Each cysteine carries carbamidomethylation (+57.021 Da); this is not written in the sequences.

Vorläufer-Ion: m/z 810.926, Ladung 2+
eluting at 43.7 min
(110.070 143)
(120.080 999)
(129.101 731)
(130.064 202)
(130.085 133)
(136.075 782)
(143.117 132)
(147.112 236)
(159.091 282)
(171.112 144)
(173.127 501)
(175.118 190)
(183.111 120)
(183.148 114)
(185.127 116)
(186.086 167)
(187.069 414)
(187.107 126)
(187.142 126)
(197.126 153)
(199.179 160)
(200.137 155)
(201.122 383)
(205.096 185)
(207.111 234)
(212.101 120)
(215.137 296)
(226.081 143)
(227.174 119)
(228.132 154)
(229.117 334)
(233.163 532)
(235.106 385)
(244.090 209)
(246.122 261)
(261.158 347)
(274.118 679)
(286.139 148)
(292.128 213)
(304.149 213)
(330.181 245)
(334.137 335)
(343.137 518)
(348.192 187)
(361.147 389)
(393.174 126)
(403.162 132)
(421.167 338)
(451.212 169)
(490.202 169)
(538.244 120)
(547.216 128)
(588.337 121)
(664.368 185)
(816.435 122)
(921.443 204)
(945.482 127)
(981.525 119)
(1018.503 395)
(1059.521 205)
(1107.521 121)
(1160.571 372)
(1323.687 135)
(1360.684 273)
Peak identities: {"120.080": "imm(F)", "129.101": "y1-H2O+", "130.085": "y1-NH3+", "147.112": "y1+", "200.137": "y2-H2O+", "201.122": "y2-NH3+", "233.163": "a2+", "261.158": "b2+", "330.181": "b3-H2O+", "348.192": "b3+", "816.435": "y7+", "945.482": "y8+", "1059.521": "y9+", "1160.571": "y10+", "1360.684": "y12+"}
Best candidate: IFSLTNEEVQELAK 99%
PTMs: none | Chemical formula: C72H117N17O25 | Observed mass: 1619.837 Da | Specificity: one end was not made by the enzyme | Stretches of unproven order: I1-F2, E8-A13

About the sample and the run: Digestion protease: trypsin. MS2 spectra: HCD, acquired on Orbitrap Exploris 480.